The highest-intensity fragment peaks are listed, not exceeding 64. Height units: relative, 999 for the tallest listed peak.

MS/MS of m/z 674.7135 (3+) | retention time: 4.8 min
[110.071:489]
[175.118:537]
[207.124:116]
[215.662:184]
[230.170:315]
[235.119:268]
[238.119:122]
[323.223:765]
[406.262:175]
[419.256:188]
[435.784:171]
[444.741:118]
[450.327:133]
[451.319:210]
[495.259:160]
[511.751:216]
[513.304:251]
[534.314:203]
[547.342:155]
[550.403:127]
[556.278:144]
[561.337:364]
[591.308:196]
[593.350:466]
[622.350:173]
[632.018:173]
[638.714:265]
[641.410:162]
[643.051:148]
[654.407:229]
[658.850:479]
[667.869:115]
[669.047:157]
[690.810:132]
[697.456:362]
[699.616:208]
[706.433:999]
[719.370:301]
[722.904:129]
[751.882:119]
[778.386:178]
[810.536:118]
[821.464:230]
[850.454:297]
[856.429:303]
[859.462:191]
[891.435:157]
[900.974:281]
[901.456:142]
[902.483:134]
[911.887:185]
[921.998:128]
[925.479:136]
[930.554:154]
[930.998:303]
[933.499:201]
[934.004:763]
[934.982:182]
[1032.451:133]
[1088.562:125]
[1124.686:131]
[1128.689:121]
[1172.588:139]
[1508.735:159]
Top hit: (tmtpro)-NGDQHPSATLFVK(tmtpro) (almost certain, 99%)
PTMs: a TMTpro tag on the N-terminus and a TMTpro tag on K13
Calculated monoisotopic mass: 2021.1191 Da
Residues the ladder does not order: G2-D3, P6-A8, F11-V12
Annotated peaks: 110.071 imm H | 697.456 y3 | 856.429 b5 | 719.370 b4 | 511.751 b7-H2O++ | 451.319 y1 | 591.308 b3 | 419.256 b1 | 669.047 precursor-NH3+++ | 556.278 b8++ | 810.536 y4

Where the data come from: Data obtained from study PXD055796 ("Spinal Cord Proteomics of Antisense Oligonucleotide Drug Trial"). Sample from Homo sapiens. Sample details: run type: fraction series; material: spinal cord tissue; extract: high-pH reversed-phase peptide fraction; fraction: 05. Proteins were digested with trypsin. Recorded with HCD fragmentation (instrument: Orbitrap Astral).